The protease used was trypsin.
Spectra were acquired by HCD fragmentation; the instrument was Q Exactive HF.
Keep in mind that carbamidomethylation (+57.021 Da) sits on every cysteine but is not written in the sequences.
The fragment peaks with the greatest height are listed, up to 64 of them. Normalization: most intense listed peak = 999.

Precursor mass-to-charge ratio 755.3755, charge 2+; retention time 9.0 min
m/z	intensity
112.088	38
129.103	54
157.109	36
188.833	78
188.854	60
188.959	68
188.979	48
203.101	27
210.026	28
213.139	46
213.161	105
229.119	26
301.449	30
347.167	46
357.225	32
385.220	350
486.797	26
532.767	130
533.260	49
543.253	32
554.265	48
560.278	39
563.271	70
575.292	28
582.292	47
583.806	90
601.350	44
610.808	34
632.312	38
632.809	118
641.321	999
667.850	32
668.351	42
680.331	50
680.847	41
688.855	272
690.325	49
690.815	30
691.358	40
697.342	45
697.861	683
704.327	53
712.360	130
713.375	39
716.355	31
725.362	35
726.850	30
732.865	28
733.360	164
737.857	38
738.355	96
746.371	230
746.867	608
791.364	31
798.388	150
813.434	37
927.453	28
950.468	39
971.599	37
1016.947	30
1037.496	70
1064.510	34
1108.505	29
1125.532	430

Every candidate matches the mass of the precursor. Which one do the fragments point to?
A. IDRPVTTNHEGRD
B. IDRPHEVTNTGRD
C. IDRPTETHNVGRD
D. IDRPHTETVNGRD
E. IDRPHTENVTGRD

C, that is, IDRPTETHNVGRD. Matches among the b and y ions: 9 for A, 9 for B, 16 for C, 11 for D and 9 for E.

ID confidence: 99%
Annotated peaks: [(112.088, "imm R-NH3"), (229.119, "b2+"), (347.167, "y3+"), (357.225, "a3+"), (385.220, "b3+"), (532.767, "b9++"), (543.253, "y5-NH3+"), (554.265, "y10-H2O++"), (560.278, "y5+"), (563.271, "y10++"), (582.292, "b10++"), (610.808, "b11++"), (632.312, "y11-H2O++"), (632.809, "y11-NH3++"), (641.321, "y11++"), (680.331, "b12-NH3++"), (688.855, "b12++"), (690.325, "y12-NH3++"), (697.342, "y6+"), (712.360, "b6+"), (746.371, "precursor-H2O++"), (746.867, "precursor-NH3++"), (798.388, "y7+"), (950.468, "b8+"), (1064.510, "b9+"), (1108.505, "y10-NH3+"), (1125.532, "y10+")]